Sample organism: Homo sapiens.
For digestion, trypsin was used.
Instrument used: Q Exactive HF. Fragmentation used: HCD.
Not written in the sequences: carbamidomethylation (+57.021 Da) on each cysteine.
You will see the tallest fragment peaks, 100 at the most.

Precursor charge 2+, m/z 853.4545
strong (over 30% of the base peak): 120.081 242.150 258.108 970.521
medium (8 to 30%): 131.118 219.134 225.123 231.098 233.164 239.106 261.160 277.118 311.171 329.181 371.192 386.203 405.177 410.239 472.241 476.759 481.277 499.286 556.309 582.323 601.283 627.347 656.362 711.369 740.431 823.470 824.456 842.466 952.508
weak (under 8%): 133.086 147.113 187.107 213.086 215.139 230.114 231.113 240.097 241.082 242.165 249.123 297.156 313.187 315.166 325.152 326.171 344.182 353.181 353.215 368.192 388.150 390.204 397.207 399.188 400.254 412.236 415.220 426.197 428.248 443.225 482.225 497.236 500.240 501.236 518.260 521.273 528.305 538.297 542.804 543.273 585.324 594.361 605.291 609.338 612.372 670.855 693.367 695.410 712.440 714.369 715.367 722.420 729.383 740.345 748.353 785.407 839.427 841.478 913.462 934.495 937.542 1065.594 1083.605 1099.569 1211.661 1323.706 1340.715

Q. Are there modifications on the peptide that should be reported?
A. No modifications to list.

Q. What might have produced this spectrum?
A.
- LQSVQALTEIQEFIS - secure, 99%

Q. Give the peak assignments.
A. F immonium at 120.081 | int. SV at 187.107 | int. TE-H2O at 213.086 | int. LT at 215.139 | y(2) at 219.134 | b(2)-NH3 at 225.123 | int. QE-CO at 230.114 | int. TE at 231.098 | int. FI-CO at 233.164 | int. QE-H2O at 240.097 | b(2) at 242.150 | int. EF-CO at 249.123 | int. QE at 258.108 | int. FI at 261.160 | int. EF at 277.118 | int. QSV-H2O at 297.156 | b(3)-H2O at 311.171 | int. QAL at 313.187 | int. QSV at 315.166 | int. LTE-H2O at 326.171 | b(3) at 329.181 | int. LTE at 344.182 | int. EIQ-H2O at 353.181 | int. EIQ at 371.192 | int. SVQA at 386.203 | int. EFI at 390.204 | a(4) at 400.254 | int. QEF at 405.177 | b(4)-H2O at 410.239 | int. ALTE at 415.220 | b(4) at 428.248 | int. QSVQ at 443.225 | int. TEIQ at 472.241 | int. IQEF at 518.260 | b(5)-H2O at 538.297 | b(5) at 556.309 | y(5)-H2O at 605.291 | b(6)-H2O at 609.338 | b(6) at 627.347 | a(7) at 712.440 | b(7)-H2O at 722.420 | b(7) at 740.431 | b(8)-H2O at 823.470 | b(8)-NH3 at 824.456 | b(8) at 841.478 | b(9)-H2O at 952.508 | b(9) at 970.521 | b(10)-H2O at 1065.594 | b(10) at 1083.605 | b(11) at 1211.661 | b(12) at 1340.715